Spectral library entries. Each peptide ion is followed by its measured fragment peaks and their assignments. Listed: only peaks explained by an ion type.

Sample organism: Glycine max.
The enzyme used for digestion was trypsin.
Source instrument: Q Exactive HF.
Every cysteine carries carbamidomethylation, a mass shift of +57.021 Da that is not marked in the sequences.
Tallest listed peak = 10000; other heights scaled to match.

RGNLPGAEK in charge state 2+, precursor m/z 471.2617
70.066[5513] <P immonium>
84.045[2756] <E-H2O immonium>
84.081[10000] <K-NH3 immonium>
86.097[5786] <L/I immonium>
87.056[525] <N immonium>
101.072[505] <internal GA-CO>
101.108[800] <K immonium>
102.055[4863] <E immonium>
112.087[256] <R-NH3 immonium>
127.087[253] <internal PG-CO>
129.066[1118] <internal GA>
129.102[9683] <y1-H2O>
130.086[5952] <y1-NH3>
147.113[7720] <y1>
155.082[539] <internal PG>
172.072[183] <internal GN>
173.092[146] <internal AE-CO>
201.087[280] <internal AE>
226.118[884] <internal PGA>
258.145[3069] <y2-H2O>
276.156[1317] <y2>
328.172[773] <b3>
347.191[483] <y3>
355.161[806] <internal PGAE>
404.212[462] <y4>
413.261[2239] <a4>
424.229[188] <b4-NH3>
441.257[3330] <b4>
483.257[250] <y5-H2O>
501.266[1348] <y5>
567.335[470] <a6>
578.299[192] <b6-NH3>
595.331[2683] <b6>
638.373[3054] <a7>
666.366[2620] <b7>
767.414[1893] <a8>
795.406[1182] <b8>
Confidence: 99%

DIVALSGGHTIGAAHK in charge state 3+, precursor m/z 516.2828
110.072[2179] <H immonium>
129.102[525] <y1-H2O>
130.086[342] <y1-NH3>
143.118[858] <internal VA-CO>
147.113[578] <y1>
157.134[817] <internal AL-CO>
171.113[1025] <internal VA>
185.128[416] <internal AL>
195.088[143] <internal GH>
201.123[10000] <a2>
209.103[180] <internal AH>
229.118[3237] <b2>
239.114[149] <internal HT>
258.145[212] <internal LSG>
266.161[489] <y2-H2O>
284.171[772] <y2>
284.198[146] <internal IVA>
328.186[910] <b3>
337.164[130] <internal GAAH>
339.142[224] <internal SGGH>
355.211[308] <y3>
399.224[394] <b4>
426.248[123] <y4>
483.267[895] <y5>
509.268[164] <y11-H2O 2+>
518.272[461] <y11 2+>
574.812[260] <y12 2+>
596.353[489] <y6>
601.320[106] <y13-H2O 2+>
610.328[314] <y13 2+>
659.867[270] <y14 2+>
679.391[138] <y7-H2O>
697.399[900] <y7>
834.465[247] <y8>
891.483[183] <y9>
948.506[542] <y10>
1017.537[189] <y11-H2O>
1035.539[1056] <y11>
1148.623[163] <y12>
Confidence: 99%

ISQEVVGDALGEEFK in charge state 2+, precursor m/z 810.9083
120.081[1235] <F immonium>
129.102[1030] <y1-H2O>
130.086[547] <y1-NH3>
147.113[1455] <y1>
173.129[1068] <a2>
183.113[1044] <b2-H2O>
187.071[677] <internal DA>
198.087[590] <internal SQ-H2O>
201.123[1476] <b2>
216.098[3926] <internal SQ>
229.118[1248] <internal EV>
230.114[850] <internal QE-CO>
240.097[879] <internal QE-H2O>
244.093[575] <internal GDA>
258.108[3113] <internal QE>
272.124[474] <internal VGD>
276.170[253] <y2-H2O>
294.181[2676] <y2>
311.171[2727] <b3-H2O>
316.112[983] <internal GEE>
327.130[942] <internal SQE-H2O>
328.186[442] <internal EVV>
329.183[1362] <b3>
339.164[802] <internal QEV-H2O>
343.162[453] <internal VGDA>
345.140[5591] <internal SQE>
357.177[2571] <internal QEV>
405.215[1674] <y3-H2O>
423.226[1508] <y3>
440.216[822] <b4-H2O>
441.202[628] <b4-NH3>
444.208[3350] <internal SQEV>
456.247[689] <internal QEVV>
458.225[3882] <b4>
529.299[969] <a5>
539.282[717] <b5-H2O>
552.264[1068] <y4>
557.291[1420] <b5>
609.287[5371] <y5>
701.845[955] <y13-H2O 2+>
722.374[2285] <y6>
793.409[3992] <y7>
908.438[1538] <y8>
947.443[261] <y9-H2O>
965.456[10000] <y9>
1046.514[510] <y10-H2O>
1064.525[8809] <y10>
1145.575[226] <y11-H2O>
1163.593[3896] <y11>
1274.629[433] <y12-H2O>
1292.634[2277] <y12>
1403.670[519] <y13-NH3>
1507.716[538] <y14>
Confidence: 99%